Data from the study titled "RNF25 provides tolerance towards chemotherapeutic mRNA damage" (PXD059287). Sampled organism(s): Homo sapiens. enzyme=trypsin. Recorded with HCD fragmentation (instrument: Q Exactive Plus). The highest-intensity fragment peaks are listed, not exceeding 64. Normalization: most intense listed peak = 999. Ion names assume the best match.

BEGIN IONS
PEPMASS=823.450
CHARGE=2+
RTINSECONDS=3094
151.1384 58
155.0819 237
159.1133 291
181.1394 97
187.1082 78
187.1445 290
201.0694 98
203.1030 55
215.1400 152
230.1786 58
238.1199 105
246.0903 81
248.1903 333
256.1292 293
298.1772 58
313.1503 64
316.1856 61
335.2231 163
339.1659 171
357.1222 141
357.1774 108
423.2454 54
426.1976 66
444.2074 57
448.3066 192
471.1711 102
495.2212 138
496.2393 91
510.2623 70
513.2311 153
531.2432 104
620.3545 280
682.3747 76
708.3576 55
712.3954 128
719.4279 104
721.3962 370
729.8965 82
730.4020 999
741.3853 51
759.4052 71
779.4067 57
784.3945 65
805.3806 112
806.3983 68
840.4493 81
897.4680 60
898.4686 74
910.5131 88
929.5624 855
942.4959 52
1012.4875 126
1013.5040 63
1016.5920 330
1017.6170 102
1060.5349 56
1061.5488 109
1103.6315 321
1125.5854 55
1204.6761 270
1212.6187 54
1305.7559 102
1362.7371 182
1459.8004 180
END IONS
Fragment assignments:
- y1, 151.1384
- int(PG), 155.0819
- a2, 159.1133
- b2, 187.1082
- int(TT), 203.1030
- y2-H2O, 230.1786
- int(PGT-H2O), 238.1199
- y2, 248.1903
- int(PGT), 256.1292
- int(SPL), 298.1772
- y3, 335.2231
- int(PGTT), 357.1774
- int(PGTTS), 444.2074
- y4, 448.3066
- int(PGTTSS), 531.2432
- y6, 620.3545
- y7, 719.4279
- y15-H2O++, 721.3962
- y15++, 730.4020
- y9, 929.5624
- y10, 1016.5920
- y11, 1103.6315
- y12, 1204.6761
- y14, 1362.7371
- y15, 1459.8004
Proposed peptide: SVPGTTSSPLVGDISPK[+4.0251]
How sure: firm, 99%
PTMs: a SILAC label on K17 | Molecular formula: C71H116[2H]4N18O26 | Calculated monoisotopic mass: 1644.8872 Da | Bonds covered: 12 of 16 | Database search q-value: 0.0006 | From protein: Sex comb on midleg-like protein 2 (SCML2, Q9UQR0) | Observed mass: 1644.885 Da | Order taken from the database: S1-V2, G4-T5, P9-L10, G12-D13